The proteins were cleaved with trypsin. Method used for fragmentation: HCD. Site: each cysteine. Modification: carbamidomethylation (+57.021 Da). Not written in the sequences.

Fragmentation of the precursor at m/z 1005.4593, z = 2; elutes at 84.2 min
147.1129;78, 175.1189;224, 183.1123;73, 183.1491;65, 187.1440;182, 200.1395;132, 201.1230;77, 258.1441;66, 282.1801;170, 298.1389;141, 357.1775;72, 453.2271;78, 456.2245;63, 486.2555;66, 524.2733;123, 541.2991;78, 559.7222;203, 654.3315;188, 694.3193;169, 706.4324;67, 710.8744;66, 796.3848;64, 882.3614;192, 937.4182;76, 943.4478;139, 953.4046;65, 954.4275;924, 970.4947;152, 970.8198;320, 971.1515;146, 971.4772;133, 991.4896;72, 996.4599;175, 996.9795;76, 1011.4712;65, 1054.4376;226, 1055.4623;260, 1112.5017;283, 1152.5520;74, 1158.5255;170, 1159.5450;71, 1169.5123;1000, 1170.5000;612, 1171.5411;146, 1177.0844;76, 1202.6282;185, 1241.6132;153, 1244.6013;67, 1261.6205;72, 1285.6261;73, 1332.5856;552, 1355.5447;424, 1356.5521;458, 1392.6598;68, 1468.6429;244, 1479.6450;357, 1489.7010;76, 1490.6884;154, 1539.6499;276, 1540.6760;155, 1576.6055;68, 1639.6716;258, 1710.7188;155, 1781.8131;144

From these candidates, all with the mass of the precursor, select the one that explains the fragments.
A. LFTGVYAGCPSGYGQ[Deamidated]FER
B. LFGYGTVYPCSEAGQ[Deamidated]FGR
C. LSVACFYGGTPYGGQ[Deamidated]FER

C, sequence LSVACFYGGTPYGGQ[Deamidated]FER. Tally of matched b and y ions: 1 for A, 2 for B and 11 for C.

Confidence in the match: 99%
Assignments: y1 +R 175.1189 | y6 694.3193 | y8 +PY 954.4275 | y9 +T 1055.4623 | y10 +G 1112.5017 | y11 +G 1169.5123 | y12 +Y 1332.5856 | y13 +F 1479.6450 | y14 +C 1639.6716 | y15 +A 1710.7188 | b2 +LS 201.1230 | b2-H2O 183.1123 | b3-H2O 282.1801 | b9-H2O 937.4182 | prec-H2O^2 996.4599 | internal SVA 258.1441